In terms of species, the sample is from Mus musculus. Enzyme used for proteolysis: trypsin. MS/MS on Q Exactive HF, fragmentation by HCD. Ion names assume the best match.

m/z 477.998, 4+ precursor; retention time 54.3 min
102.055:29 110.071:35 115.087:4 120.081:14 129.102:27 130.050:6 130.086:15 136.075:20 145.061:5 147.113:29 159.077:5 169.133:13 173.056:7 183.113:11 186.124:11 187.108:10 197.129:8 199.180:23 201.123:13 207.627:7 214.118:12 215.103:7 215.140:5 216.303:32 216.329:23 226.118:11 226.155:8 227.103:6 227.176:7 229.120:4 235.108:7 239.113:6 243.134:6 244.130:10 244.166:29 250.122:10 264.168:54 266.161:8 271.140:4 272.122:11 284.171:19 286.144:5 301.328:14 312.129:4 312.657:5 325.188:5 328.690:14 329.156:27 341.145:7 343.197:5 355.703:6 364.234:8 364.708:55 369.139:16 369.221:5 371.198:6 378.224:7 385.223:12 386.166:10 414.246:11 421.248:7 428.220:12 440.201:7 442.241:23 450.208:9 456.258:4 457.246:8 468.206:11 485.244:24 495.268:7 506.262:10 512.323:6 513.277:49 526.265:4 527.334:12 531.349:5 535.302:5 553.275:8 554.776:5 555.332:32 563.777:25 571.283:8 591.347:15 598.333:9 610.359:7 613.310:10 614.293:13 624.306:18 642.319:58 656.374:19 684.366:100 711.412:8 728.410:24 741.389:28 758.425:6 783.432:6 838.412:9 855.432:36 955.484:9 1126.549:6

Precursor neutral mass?
Take the m/z, subtract 1.00728, multiply what remains by 4, and you get 1907.963 Da.

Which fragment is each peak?
102.06 -> immonium E, 110.07 -> immonium H, 129.10 -> y1-H2O, 130.09 -> y1-NH3, 145.06 -> a2, 147.11 -> y1, 173.06 -> b2, 186.12 -> int VN-CO, 187.11 -> int VN(deam)-CO, 199.18 -> int IL-CO, 201.12 -> int EV-CO, 214.12 -> int VN, 215.10 -> int VN(deam), 215.14 -> int LE-CO, 227.18 -> int IL, 229.12 -> int EV, 239.11 -> int TH, 243.13 -> int LE, 266.16 -> y2-H2O, 271.14 -> int GVN, 272.12 -> int VN(deam)G, 284.17 -> y2, 312.13 -> b3-NH3, 312.66 -> y6-H2O^2+, 329.16 -> b3, 371.20 -> y7^2+, 385.22 -> y3, 386.17 -> int N(deam)GVN, 414.25 -> a4, 428.22 -> y8^2+, 442.24 -> b4, 456.26 -> y4, 495.27 -> y5-H2O, 506.26 -> y10^2+, 513.28 -> y5, 554.78 -> y11-H2O^2+, 563.78 -> y11^2+, 613.31 -> y12^2+, 624.31 -> y6-H2O, 642.32 -> y6, 656.37 -> a6, 684.37 -> b6, 741.39 -> y7, 783.43 -> b7, 838.41 -> y8-NH3, 855.43 -> y8, 955.48 -> b9, 1126.55 -> y11

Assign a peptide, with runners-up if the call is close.
GDRILEVN(deam)GVNVEGATHK (99%)

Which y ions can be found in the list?
y1, y2, y3, y4, y5, y6, y7, y8, y10, y11 and y12.

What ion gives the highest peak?
The peak at m/z 684.366 belongs to b6, i.e. the first 6 residues (GDRILE), charge 1+.